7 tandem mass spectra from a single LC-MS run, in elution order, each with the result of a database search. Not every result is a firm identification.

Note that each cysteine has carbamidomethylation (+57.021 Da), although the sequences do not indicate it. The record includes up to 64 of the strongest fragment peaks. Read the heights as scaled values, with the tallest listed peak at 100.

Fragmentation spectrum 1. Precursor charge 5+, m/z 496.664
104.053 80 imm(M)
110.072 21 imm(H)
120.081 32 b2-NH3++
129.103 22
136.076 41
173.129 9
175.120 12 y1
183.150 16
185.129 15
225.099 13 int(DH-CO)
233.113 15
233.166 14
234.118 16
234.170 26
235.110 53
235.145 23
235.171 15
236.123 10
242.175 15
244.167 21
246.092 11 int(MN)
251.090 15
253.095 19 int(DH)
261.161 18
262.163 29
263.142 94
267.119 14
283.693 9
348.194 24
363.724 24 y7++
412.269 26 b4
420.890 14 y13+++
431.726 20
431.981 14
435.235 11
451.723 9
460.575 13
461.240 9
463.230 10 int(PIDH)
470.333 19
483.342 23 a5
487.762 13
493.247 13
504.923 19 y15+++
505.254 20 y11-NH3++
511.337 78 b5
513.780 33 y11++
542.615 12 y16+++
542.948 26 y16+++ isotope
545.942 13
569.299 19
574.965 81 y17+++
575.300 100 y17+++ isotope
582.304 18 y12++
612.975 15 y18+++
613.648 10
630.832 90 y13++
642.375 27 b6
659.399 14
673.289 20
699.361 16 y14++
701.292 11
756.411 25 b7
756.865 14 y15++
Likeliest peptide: VRGVVMNPIDHPHGGGEGRAPIGR via the M+1 peak [0.99]
Protein's organism: Marchantia polymorpha | Observed mass: 2478.284 Da (M+1 peak)

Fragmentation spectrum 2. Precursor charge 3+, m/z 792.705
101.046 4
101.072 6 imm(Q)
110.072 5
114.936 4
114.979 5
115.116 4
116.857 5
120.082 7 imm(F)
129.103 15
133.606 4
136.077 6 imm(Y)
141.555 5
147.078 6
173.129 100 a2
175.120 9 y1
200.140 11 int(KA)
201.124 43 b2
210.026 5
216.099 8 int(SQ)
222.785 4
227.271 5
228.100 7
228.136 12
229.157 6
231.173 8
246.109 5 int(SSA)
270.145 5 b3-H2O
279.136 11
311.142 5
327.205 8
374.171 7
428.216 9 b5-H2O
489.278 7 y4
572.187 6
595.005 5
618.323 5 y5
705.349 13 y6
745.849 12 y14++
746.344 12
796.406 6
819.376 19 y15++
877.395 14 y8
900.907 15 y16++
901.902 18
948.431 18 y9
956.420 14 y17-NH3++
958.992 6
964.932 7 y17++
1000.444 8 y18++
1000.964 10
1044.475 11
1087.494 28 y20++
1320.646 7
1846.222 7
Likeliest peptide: SISSAQYFGDQNKAGDSESQVR via the M+2 peak [0.99]
Observed mass: 2375.093 Da (M+2 peak)

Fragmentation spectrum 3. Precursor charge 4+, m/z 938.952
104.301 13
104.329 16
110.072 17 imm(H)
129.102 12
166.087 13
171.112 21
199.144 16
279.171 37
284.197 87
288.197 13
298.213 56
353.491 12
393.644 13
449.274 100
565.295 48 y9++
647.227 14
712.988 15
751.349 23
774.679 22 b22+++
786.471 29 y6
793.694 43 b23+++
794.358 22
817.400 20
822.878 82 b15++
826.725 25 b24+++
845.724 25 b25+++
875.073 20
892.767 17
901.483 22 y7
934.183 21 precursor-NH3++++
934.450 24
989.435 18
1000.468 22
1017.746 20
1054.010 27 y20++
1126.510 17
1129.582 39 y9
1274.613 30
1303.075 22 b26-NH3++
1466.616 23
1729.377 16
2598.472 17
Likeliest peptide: SDISVDTASRPERDDPSGLHDAGVGSPMDSPIWKR via the M+2 peak [0.60]
Observed mass: 3751.779 Da (M+2 peak)

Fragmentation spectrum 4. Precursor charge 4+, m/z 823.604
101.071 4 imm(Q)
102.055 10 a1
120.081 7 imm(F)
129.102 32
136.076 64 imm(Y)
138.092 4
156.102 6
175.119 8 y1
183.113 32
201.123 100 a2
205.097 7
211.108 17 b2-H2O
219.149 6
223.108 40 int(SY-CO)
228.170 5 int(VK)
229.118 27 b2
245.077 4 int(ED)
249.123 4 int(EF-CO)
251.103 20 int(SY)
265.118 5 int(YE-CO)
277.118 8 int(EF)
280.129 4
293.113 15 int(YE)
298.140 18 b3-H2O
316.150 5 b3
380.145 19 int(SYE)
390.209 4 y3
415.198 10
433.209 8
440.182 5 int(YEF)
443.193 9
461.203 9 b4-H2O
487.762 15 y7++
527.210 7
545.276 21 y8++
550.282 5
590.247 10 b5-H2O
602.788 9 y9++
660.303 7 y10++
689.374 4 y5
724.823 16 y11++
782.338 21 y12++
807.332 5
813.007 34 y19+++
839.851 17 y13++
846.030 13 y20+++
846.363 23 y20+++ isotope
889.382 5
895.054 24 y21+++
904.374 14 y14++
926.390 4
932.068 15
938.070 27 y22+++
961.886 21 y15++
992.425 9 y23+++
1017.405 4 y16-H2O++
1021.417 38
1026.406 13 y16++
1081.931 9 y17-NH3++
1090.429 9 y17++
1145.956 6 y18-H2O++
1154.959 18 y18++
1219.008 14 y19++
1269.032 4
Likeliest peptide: EVSYEFVKEQEDEDDEDDDREWISQR via the M+1 peak [0.99]
Protein's organism: Marchantia polymorpha | Observed mass: 3290.387 Da (M+1 peak)

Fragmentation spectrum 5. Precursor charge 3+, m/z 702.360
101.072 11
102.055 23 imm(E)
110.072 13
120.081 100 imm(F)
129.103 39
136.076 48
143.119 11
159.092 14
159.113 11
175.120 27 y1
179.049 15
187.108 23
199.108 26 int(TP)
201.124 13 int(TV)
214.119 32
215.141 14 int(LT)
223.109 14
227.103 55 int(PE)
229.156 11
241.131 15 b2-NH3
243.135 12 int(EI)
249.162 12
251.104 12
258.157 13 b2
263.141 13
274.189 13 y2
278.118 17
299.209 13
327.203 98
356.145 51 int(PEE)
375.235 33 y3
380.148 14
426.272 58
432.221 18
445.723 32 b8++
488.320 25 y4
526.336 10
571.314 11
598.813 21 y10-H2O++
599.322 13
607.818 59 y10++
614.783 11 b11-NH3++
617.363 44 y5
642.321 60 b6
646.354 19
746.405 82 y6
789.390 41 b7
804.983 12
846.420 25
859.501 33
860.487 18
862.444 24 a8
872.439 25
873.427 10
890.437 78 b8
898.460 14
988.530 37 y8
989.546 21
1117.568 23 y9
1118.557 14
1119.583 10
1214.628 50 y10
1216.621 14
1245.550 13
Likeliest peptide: TRPSAEFTPEEIEELTVR via the M+1 peak [0.99]
Observed mass: 2104.058 Da (M+1 peak)

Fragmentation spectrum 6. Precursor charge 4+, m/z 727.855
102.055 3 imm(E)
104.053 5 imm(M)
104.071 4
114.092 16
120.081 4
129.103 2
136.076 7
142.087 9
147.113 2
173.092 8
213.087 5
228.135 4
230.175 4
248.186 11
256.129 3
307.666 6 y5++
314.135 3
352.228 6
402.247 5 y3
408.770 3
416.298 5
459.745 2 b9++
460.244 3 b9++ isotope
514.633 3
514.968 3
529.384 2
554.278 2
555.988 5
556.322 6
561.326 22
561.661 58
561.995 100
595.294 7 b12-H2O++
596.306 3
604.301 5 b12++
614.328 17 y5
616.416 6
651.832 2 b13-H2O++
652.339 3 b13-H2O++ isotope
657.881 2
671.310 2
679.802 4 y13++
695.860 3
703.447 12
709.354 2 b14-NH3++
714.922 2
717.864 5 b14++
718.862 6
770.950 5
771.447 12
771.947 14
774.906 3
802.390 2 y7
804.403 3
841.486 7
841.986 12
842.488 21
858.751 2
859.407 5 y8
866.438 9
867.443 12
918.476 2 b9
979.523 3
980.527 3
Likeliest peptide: SGHVSHSLLMGTINIPDTGEGGMPDLNR via the M+3 peak [0.85]
Observed mass: 2907.391 Da (M+3 peak)

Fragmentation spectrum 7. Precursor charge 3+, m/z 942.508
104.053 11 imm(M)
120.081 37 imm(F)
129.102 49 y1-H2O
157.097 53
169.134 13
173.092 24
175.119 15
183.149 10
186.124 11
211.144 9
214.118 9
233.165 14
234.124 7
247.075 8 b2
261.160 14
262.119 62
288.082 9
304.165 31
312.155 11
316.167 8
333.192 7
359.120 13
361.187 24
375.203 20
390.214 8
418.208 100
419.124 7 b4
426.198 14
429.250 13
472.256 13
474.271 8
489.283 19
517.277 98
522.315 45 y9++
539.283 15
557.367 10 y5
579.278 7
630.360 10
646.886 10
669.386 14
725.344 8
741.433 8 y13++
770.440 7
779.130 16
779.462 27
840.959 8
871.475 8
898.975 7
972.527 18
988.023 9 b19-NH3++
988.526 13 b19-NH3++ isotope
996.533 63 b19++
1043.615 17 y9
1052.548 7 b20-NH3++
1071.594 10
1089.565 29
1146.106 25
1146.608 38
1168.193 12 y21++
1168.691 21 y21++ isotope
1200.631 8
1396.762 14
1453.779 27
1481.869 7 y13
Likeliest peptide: MDGDAPPIASFKLPILDPLEFPVTIK via the M+1 peak [0.65]
Observed mass: 2824.502 Da (M+1 peak)

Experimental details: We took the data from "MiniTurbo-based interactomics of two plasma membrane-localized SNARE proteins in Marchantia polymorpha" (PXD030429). The sample was prepared from Marchantia polymorpha. Proteolysis was carried out with trypsin. Instrument: Q Exactive (fragmentation by HCD).